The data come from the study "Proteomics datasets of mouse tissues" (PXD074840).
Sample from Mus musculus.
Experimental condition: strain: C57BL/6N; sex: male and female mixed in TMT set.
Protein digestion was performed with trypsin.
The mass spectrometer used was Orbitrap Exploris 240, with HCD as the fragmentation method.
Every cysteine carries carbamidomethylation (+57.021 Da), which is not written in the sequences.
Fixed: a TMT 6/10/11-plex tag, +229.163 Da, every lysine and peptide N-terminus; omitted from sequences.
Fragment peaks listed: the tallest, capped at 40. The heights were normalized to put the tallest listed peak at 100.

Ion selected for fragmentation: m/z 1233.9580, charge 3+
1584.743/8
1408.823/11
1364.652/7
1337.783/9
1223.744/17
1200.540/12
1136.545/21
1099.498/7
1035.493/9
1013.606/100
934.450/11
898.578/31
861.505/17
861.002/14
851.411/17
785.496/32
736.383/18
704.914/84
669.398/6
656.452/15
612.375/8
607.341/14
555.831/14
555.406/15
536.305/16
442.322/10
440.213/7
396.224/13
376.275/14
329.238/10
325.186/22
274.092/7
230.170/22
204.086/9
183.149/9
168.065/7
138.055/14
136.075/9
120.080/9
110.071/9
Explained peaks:
376.275	y1
536.305	y2
607.341	y3
736.383	y4
851.411	y5
1099.498	y7
1200.540	y8
329.238	b1
442.322	b2
555.406	b3
656.452	b4
785.496	b5
898.578	b6
1013.606	b7
1223.744	b9
1337.783	b10
1408.823	b11
934.450	y6-CH4SO
1035.493	y7-CH4SO
1136.545	y8-CH4SO
1364.652	y10-CH4SO
1584.743	y12-CH4SO
325.186	internal PIN
396.224	internal PINA
440.213	internal DPIN
136.075	Imm-Y
230.170	intact tag
Hits: {"VIITEIDPINALQAAMEGYEVTTM(+15.99)DEACK": 0.99}
Mods: oxidation on M24 | Calculated monoisotopic mass: 3698.8499 Da | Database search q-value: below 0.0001 | Observed mass: 3698.852 Da